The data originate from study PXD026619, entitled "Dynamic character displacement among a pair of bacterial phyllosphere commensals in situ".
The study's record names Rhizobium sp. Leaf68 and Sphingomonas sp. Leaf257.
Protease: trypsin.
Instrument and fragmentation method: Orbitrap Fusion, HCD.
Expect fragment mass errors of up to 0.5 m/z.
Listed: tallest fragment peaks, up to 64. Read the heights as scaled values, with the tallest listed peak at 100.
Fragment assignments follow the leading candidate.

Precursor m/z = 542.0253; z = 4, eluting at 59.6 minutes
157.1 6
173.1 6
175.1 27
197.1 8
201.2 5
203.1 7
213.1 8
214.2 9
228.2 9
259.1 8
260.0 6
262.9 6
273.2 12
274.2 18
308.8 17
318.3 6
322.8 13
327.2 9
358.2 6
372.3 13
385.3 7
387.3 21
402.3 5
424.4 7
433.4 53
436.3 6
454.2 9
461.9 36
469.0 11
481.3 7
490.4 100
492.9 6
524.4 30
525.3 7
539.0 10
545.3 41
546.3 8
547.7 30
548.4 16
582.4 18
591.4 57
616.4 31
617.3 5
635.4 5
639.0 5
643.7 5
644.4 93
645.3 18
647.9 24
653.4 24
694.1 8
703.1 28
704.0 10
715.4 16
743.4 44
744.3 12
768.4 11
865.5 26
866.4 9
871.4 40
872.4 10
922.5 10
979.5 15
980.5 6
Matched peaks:
mz,ion
175.1,y(1) +R
274.2,y(2) +V
387.3,y(3) +L
524.4,y(4) +H
653.4,y(5) +E
768.4,y(6) +D
865.5,y(7) +P
433.4,y(7)++
922.5,y(8) +G
461.9,y(8)++
979.5,y(9) +G
490.4,y(9)++
547.7,y(10)++ +D
591.4,y(11)++ +S
647.9,y(12)++ +L
385.3,b(3) +DRL
545.3,b(4) +C(+57.02)
273.2,b(4)++
644.4,b(5) +V
322.8,b(5)++
743.4,b(6) +V
372.3,b(6)++
871.4,b(7) +Q
436.3,b(7)++
492.9,b(8)++ +L
157.1,y(1)-H2O
635.4,y(5)-H2O
481.3,y(9)-H2O++
539.0,y(10)-H2O++
582.4,y(11)-H2O++
639.0,y(12)-H2O++
616.4,a(5)
715.4,a(6)
327.2,y(5)++ or y(9)+++
525.3,y(4) 13C
546.3,b(4) 13C
645.3,b(5) 13C
744.3,b(6) 13C
866.4,y(7) 13C
872.4,b(7) 13C
980.5,y(9) 13C
Putative IDs:
1) DRLC(+57.02)VVQLSDGGPDEHLVR - secure, 99%
Mods: carbamidomethylation on C4 | Precursor mass error: +1.2 ppm | Backbone bonds with an ion: 16 of 18 | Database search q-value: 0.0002 | Neutral mass: 2164.072 Da | Residues whose order the peaks leave open: D1-L3